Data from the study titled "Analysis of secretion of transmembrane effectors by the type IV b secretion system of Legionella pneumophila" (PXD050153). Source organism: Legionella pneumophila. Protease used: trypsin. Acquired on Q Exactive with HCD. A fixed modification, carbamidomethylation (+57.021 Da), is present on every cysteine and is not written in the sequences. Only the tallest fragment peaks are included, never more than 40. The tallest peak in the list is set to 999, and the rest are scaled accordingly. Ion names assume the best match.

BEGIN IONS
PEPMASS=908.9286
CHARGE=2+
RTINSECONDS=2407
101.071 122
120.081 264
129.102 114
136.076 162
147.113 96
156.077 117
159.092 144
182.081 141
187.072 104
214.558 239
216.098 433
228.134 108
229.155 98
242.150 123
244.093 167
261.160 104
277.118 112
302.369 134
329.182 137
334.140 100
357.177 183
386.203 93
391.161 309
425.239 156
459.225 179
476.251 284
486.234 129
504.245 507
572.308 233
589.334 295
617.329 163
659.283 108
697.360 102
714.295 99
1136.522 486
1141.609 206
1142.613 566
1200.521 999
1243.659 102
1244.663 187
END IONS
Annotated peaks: y(1) +H (156.077), y(6) (659.283), y(11) (1200.521), b(3) +LGG (228.134), b(4) +E (357.177), b(5) +F (504.245), b(6) +I (617.329), y(11)-CH4SO (1136.522), b(5)-H2O (486.234), a(4) (329.182), a(5) (476.251), a(6) (589.334), int. GGE (244.093), int. GEF (334.140), int. GGEF (391.161), imm. F (120.081)
Best hit: LGGEFIPSLDEGDIAM[+15.9949]H
Match confidence: 0.85
Close rivals: -
PTMs: oxidation on M16
Chemical formula: C79H121N19O28S
Monoisotopic mass: 1815.8349 Da
Peptide ends: one end was not made by the enzyme
Residues the ladder does not order: L1-G3, P7-E11, G12-M16